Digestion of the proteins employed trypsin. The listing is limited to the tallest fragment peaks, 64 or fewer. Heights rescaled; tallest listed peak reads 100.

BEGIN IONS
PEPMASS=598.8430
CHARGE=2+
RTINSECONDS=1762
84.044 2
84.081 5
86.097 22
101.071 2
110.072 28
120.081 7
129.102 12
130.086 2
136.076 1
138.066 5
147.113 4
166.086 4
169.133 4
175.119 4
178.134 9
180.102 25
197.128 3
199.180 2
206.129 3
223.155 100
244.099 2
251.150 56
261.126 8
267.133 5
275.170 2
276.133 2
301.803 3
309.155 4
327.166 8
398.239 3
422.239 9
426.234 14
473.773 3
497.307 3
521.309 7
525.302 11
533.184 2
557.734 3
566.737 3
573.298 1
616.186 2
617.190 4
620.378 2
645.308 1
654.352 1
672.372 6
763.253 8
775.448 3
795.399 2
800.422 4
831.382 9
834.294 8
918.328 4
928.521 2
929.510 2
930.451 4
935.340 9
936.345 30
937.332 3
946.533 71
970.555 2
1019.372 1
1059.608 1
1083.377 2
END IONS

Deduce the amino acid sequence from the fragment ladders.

Precursor at m/z 598.8430 and 2+, hence neutral mass 1195.671 Da.

y series, read from the C-terminus, starting from water plus a proton (19.018):
y1 147.113: +128.095 = K
y2 275.170: +128.057 = Q
y3 422.239: +147.069 = F
y4 521.309: +99.070 = V
y5 620.378: +99.069 = V
y(n) 946.533: +326.155 = residues left unassigned
y(n) 1059.608: +113.075 = L/I
Subtracting the last y ion from MH+: 137.07 = H

b ladder as read from the N-terminus, with a proton (1.007) as the base:
b2 251.150: +250.143 = a gap, perhaps H + L/I
b(n) 775.448: +524.298 = residues left unassigned
End of the b ladder to MH+ - H2O: 403.22 = residues left unassigned

From these steps alone: HL[gap 326.155]VVFQK. Read L as L or I.

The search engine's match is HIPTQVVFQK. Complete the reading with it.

The gap of 326.155 is PTQ, calculated 326.159.
Total: 1195.671 Da calculated, 1195.671 Da from the precursor.

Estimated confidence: firm, 99%
Labelled peaks: y1+ at 147.113, y2+ at 275.170, y3+ at 422.239, y4+ at 521.309, y5+ at 620.378, y8+ at 946.533, y8++ at 473.773, y9+ at 1059.608, b2+ at 251.150, b7+ at 775.448, y1-H2O+ at 129.102, y1-NH3+ at 130.086, y8-H2O+ at 928.521, y8-NH3+ at 929.510, a2+ at 223.155, int FQ at 276.133, int PTQ-H2O at 309.155, int PTQ at 327.166, int PTQV at 426.234, int PTQVV at 525.302, int PTQVVF at 672.372, immonium Q-NH3 at 84.044, immonium K-NH3 at 84.081, immonium L/I at 86.097, immonium Q at 101.071, immonium H at 110.072, immonium F at 120.081